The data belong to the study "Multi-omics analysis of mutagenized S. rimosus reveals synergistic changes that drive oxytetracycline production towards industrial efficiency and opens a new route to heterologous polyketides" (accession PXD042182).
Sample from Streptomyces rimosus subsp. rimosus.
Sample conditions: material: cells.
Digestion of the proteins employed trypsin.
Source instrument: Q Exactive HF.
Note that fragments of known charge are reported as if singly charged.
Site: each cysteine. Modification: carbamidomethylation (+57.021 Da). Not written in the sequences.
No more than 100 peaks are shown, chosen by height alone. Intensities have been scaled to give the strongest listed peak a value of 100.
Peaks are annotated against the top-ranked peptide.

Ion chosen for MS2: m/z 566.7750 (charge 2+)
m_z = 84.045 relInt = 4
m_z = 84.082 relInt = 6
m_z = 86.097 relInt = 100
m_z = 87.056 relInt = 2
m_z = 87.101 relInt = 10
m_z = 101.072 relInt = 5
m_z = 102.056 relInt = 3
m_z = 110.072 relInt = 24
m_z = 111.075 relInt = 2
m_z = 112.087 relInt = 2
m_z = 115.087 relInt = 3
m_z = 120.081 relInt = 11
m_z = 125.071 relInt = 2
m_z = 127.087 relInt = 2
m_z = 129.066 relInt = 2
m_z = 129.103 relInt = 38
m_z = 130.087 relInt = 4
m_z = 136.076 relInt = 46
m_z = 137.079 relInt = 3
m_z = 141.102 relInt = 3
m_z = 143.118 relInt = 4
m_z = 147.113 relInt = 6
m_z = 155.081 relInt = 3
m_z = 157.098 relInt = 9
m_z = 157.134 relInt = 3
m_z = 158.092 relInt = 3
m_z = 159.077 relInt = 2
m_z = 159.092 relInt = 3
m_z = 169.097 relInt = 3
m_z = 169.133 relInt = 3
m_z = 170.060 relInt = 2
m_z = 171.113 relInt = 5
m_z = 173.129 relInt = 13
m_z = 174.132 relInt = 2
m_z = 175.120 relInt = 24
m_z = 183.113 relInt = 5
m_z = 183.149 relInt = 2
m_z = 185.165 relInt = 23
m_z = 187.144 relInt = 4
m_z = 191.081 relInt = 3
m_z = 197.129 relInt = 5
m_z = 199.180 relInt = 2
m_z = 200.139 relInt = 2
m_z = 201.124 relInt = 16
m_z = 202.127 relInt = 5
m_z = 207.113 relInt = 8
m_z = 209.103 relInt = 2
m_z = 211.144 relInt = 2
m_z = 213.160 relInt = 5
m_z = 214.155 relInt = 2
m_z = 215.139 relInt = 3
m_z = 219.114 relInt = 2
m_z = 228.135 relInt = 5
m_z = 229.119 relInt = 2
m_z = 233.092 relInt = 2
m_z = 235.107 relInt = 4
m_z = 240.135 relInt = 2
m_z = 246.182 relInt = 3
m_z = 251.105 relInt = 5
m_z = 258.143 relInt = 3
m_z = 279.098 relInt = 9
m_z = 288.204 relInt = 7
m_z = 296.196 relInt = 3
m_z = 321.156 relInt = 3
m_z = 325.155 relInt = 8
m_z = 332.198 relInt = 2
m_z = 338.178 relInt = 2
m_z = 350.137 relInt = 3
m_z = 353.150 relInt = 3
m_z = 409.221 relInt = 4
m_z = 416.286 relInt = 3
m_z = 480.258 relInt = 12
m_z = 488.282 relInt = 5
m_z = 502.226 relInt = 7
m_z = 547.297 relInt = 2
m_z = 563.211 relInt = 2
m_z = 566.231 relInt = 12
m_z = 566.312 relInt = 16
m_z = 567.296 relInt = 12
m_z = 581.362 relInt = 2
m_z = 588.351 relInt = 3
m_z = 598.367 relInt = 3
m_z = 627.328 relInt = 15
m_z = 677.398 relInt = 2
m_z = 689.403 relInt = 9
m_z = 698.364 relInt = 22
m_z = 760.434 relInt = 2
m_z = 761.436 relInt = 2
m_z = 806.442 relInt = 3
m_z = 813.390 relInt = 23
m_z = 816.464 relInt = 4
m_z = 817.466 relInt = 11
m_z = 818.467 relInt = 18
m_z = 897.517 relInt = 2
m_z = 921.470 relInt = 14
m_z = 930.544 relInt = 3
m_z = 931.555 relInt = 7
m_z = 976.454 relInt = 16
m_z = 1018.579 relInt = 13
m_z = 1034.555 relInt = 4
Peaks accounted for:
y1 +R	175.120
y3 +AY	409.221
y4 +A	480.258
y5 +F	627.328
y6 +A	698.364
y7 +D	813.390
y8 +Y	976.454
b2 +GV	157.098
y1-NH3	158.092
y2-NH3	321.156
a2	129.103
internal YDA	350.137
imm. R-NH3	112.087
imm. F	120.081
imm. Y	136.076
imm. Y isotope	137.079
Assignment: GVYDAFAAYR (high)
Modified residues: none; Formula: C53H73N13O15; Monoisotopic mass: 1131.5349 Da; Error: +0.5 ppm; Intensity explained: 30%; Cleavages seen: 7 of 9; Source protein: Phosphoenolpyruvate-protein phosphotransferase (ptsI, A0ABY3ZB37); Protein positions: 101-110; Taxon: Streptomyces rimosus; Stretches of unproven order: G1-V2, A8-Y9